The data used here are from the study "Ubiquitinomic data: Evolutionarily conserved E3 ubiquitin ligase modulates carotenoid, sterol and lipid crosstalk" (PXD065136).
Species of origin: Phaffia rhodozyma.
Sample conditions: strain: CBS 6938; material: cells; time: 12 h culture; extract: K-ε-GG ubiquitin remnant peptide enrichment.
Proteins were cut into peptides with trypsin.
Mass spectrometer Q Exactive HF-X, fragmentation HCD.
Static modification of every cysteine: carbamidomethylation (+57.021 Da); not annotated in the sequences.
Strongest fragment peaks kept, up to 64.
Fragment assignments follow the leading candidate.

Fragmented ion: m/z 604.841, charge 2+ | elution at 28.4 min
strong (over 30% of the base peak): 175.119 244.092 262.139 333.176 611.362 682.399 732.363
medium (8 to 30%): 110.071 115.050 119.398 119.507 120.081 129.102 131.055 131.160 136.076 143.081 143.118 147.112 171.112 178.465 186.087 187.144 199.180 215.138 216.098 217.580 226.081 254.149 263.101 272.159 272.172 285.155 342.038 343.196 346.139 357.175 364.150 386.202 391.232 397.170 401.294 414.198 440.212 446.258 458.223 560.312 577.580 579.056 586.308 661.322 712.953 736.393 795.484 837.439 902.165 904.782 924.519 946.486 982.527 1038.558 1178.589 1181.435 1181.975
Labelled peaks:
175.12	y1
272.17	y2
611.36	y4
682.40	y5
795.48	y6
924.52	y7
171.11	b2
285.16	b3
414.20	b4
397.17	b4-NH3
143.12	a2
386.20	a4
357.18	internal INE
Possible sequences: {"GINEIAPK(gg)PR": 0.99}
Mods: a diglycine remnant of ubiquitin on K8
Calculated monoisotopic mass: 1207.6673 Da
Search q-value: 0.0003
Neutral mass: 1207.667 Da
Order not fixed by the main ion series: G1-I2, P7-K8